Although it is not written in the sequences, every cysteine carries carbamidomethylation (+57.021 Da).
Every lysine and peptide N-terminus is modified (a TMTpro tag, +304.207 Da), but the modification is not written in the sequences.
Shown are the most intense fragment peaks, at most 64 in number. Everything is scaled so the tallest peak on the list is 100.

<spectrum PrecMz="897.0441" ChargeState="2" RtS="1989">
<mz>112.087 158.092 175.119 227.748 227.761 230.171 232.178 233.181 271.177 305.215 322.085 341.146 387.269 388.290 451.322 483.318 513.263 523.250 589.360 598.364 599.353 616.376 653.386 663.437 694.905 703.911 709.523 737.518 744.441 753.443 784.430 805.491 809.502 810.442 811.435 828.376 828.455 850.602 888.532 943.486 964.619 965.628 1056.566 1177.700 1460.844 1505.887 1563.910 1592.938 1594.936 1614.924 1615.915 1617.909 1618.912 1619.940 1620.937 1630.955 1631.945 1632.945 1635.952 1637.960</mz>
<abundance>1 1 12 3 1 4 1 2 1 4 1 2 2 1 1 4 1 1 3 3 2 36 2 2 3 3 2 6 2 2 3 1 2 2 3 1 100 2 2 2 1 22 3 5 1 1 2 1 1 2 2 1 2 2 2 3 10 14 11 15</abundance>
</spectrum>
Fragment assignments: y1 +R (175.12); y3 +VI (387.27); y5 +QT (616.38); y7 +PD (828.46); y8 +D (943.49); y9 +I (1056.57); b1 +K (737.52); b2 +I (850.60); b3 +D (965.63); b5 +PD (1177.70); b5(2+) (589.36); b6(2+) +Q (653.39); b7(2+) +T (703.91); b8 +V (1505.89); b8(2+) (753.44); y1-NH3 (158.09); y2-NH3 (271.18); y5-H2O (598.36); y5-NH3 (599.35); y7-H2O (810.44); y7-NH3 (811.44); b7-H2O(2+) (694.91); b8-H2O(2+) (744.44); a1 (709.52); prec-NH3(2+) (888.53); PDQ internal (341.15); immonium R-NH3 (112.09); tag ion (305.22)
Candidate: KIDPDQTVIR
Confidence: 99%
Modifications: only the fixed ones
Molecular formula: C67[13C]14H139N17[15N]4O23
Calculated mass: 1792.0704 Da
Precursor error: +1.8 ppm
Share of listed intensity explained: 69%
Bond coverage: 8 of 9
Source protein: Zinc finger FYVE domain-containing protein 16 (ZFYVE16, Q7Z3T8)
Order taken from the database: P4-D5

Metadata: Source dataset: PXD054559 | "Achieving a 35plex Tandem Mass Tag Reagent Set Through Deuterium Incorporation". Sampled organism(s): Homo sapiens. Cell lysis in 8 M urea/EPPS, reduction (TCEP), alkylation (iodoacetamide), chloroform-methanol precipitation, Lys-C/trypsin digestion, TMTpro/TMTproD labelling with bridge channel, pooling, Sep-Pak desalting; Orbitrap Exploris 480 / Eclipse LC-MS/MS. The sample: material: cells. Protease: trypsin. Fragmentation | HCD.